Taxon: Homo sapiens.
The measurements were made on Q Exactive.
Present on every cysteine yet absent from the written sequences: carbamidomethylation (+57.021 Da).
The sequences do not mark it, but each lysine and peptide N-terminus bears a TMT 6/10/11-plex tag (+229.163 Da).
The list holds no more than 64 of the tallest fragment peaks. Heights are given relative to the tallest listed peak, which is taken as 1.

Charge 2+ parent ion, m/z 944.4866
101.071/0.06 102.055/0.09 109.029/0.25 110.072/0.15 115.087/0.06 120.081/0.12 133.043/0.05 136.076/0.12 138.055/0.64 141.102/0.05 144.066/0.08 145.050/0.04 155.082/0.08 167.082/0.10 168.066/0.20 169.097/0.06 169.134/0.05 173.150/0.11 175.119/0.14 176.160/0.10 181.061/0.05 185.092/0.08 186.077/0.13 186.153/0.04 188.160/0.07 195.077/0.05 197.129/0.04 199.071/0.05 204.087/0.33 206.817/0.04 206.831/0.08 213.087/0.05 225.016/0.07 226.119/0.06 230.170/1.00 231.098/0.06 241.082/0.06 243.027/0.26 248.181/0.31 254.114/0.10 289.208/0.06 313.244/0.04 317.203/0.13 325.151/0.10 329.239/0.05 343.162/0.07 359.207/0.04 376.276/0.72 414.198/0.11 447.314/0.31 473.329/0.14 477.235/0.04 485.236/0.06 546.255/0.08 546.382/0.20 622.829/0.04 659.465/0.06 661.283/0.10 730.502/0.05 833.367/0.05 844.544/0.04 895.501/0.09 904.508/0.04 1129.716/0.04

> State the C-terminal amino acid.
Residue: lysine (K).

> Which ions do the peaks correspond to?
376.276  y1
447.314  y2
546.382  y3
659.465  y4
730.502  y5
844.544  y6
1129.716  y9
317.203  b1
477.235  b2
546.255  b3-H3PO4
661.283  b4-H3PO4
833.367  b6-H3PO4
289.208  a1
895.501  p-H3PO4++
133.043  Imm-C(cam)
230.170  tag ion

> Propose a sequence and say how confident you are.
- SCS(ph)DTALNAIVAK [firm, 98%]

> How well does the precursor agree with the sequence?
The error is +0.4 ppm relative to the theoretical m/z of 944.4862.

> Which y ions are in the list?
y1, y2, y3, y4, y5, y6 and y9.